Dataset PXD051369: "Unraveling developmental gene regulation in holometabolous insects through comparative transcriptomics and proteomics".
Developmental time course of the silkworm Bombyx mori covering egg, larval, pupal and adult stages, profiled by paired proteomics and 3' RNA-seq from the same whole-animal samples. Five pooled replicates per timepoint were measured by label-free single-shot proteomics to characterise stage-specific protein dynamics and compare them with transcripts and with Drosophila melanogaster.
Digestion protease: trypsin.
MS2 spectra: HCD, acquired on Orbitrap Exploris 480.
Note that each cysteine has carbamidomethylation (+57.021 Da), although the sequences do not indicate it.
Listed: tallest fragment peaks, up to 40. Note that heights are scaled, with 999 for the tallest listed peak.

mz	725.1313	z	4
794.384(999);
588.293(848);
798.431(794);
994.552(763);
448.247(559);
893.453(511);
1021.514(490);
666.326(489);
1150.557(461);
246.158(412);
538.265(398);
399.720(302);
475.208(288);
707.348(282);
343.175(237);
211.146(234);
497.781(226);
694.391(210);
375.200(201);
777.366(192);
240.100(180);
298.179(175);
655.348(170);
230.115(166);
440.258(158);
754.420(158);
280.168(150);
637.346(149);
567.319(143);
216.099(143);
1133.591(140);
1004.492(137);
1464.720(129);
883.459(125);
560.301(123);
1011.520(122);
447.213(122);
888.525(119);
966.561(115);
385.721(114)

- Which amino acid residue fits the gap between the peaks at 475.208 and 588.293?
  The spacing of 113.085 matches leucine or isoleucine (L/I), whose residue mass is 113.084.

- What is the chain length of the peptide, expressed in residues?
  Length: 26 residues.

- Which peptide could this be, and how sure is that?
  AEHHLPLPVPLSAATNVEQVQQYEAR (0.99)

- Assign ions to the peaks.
    246.158 y2
  375.200 y3
  538.265 y4
  666.326 y5
  794.384 y6
  893.453 y7
  1021.514 y8
  1150.557 y9
  1464.720 y12
  475.208 b4
  588.293 b5
  343.175 b6(2+)
  798.431 b7
  399.720 b7(2+)
  448.247 b8(2+)
  994.552 b9
  497.781 b9(2+)
  1004.492 y8-NH3
  447.213 a4
  560.301 a5
  966.561 a9
  211.146 int LP
  216.099 int TN
  230.115 int SAA
  280.168 int PLS-H2O
  298.179 int PLS

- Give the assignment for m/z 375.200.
  You are looking at y3 at m/z 375.200, which corresponds to the last 3 residues (EAR), charge 1+.

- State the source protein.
  Ubiquitin carboxyl-terminal hydrolase (A0A8R2AHL9), residues 470 to 495.

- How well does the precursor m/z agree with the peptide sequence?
  That is an error of +4.5 ppm, since the calculated m/z is 725.1281.

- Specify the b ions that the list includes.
  b4, b5, b6, b7, b8 and b9.